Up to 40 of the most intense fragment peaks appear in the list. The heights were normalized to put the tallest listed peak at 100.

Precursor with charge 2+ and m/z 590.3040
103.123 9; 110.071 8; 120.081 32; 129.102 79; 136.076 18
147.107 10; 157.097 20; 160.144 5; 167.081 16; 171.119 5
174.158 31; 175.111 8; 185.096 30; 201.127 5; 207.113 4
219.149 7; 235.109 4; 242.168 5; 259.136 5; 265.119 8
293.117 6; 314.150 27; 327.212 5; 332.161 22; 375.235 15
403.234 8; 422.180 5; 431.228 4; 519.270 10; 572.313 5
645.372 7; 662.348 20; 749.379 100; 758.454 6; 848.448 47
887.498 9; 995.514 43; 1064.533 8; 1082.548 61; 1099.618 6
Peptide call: PSFVSATDSLR - 99%
Mods: none
Precursor error: +0.3 ppm
Bond coverage: 6 of 10
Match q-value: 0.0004
Precursor neutral mass: 1178.593 Da
Interpreted peaks: 375.235: y3, 662.348: y6, 749.379: y7, 848.448: y8, 995.514: y9, 1082.548: y10, 332.161: b3, 431.228: b4, 1064.533: y10-18, 167.081: b2-18, 314.150: b3-18, 157.097: a2, 403.234: a4, 207.113: internal-SF-28, 235.109: internal-SF, 120.081: Imm-F

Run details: The peptides come from proteins digested with trypsin.